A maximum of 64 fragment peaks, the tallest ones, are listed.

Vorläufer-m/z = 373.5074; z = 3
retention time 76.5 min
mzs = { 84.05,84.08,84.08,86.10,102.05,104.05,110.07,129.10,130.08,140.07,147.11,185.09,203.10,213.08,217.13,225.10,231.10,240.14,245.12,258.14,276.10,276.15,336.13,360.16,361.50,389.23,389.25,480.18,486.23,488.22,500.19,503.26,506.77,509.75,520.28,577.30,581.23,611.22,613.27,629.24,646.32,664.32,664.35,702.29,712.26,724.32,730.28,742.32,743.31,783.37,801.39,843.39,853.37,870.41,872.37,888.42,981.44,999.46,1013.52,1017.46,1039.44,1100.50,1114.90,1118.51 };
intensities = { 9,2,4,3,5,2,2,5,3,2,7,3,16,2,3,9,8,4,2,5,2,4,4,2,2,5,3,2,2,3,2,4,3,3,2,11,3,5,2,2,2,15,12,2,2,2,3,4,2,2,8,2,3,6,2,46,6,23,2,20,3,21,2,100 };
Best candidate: TESHSGMLEK
Confidence: 50%
Not ruled out: TESHSGMIEK [50%]
I/L variants: identical fragment masses.
Neutral mass: 1117.500 Da
Explained peaks (best match):
| m/z | ion |
|---|---|
| 1118.51 | parent |
| 888.42 | y8 |
| 999.46 | y9-18 |
| 1017.46 | y9 |
| 203.10 | a2 |
| 664.35 | y6 |
| 577.30 | y5 |
| 225.10 | int. SH |
| 801.39 | y7 |
| 231.10 | b2 |
| 147.11 | y1 |
| 870.41 | y8-18 |
| 102.05 | immonium E |
| 389.23 | y3 |
| 258.14 | y2-18 |
| 276.15 | y2 |
| 503.26 | y4-17 |
| 130.08 | y1-17 |
| 581.23 | b6-18 |
| 730.28 | b7 |
| 783.37 | y7-18 |
| 646.32 | y6-18 |
| 110.07 | immonium H |
| 520.28 | y4 |
| 104.05 | immonium M |
| 276.10 | int. SGM |
| 712.26 | b7-18 |
| 213.08 | b2-18 |

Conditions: The sample: organism: Helicobacter pylori. enzyme=trypsin.